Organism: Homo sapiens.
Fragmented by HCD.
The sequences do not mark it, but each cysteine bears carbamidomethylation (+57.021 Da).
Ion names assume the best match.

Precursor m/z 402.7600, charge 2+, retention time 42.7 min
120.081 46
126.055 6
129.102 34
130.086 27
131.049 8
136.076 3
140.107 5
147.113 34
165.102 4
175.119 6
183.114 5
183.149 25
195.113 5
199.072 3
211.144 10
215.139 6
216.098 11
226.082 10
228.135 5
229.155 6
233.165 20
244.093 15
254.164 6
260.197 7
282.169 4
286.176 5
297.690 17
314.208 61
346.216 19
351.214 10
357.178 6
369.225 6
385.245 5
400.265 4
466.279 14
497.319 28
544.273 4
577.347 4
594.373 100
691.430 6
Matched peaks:
m/z 147.113: y1
m/z 400.265: y3
m/z 497.319: y4
m/z 594.373: y5
m/z 297.690: y5^2
m/z 691.430: y6
m/z 346.216: y6^2
m/z 211.144: b2
m/z 129.102: y1-H2O
m/z 130.086: y1-NH3
m/z 577.347: y5-NH3
m/z 183.149: a2
m/z 195.113: int(PP)
m/z 254.164: int(PR)
m/z 351.214: int(PPR)
Putative peptide: LPPPRPK (0.99)
Modifications: none
Mass error: +4.6 ppm
Matched intensity: 55%